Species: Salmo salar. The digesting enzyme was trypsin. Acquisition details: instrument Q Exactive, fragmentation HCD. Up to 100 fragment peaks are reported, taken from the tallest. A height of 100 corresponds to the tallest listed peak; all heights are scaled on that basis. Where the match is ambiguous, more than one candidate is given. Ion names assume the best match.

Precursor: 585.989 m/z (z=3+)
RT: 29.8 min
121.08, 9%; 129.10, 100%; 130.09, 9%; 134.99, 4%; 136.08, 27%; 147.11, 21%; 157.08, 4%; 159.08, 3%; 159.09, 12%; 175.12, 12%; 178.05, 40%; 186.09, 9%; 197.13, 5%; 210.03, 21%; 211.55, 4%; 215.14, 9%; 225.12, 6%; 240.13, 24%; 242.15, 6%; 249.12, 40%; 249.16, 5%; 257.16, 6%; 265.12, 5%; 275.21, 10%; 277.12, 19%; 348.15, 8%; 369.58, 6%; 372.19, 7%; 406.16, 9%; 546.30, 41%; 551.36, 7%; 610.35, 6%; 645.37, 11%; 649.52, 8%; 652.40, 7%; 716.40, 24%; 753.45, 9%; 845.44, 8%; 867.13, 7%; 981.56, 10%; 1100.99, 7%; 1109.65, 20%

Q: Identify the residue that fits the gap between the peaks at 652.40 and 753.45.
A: The peaks are 101.05 apart, matching threonine (T) with residue mass 101.05.

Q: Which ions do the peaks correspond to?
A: y1-18 129.10; y1-17 130.09; Y immonium 136.08; y1 147.11; a2 249.12; y2 275.21; b2 277.12; b3 406.16; y4 551.36; y10-18(2+) 610.35; y5 652.40; y6 753.45; y8 981.56; y9 1109.65

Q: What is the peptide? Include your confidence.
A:
- FEEIQKEVTTYIKK (secure, 99%)

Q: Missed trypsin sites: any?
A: 2, located after K6 and K13.

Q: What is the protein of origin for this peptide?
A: Elongation factor 1-alpha (EF1A2, C0HAL2), residues 167 to 180 (not unique: other genes encoding it, 1).

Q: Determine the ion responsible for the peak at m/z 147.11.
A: At m/z 147.11 the ion is y1, which denotes the last residue (K), charge 1+.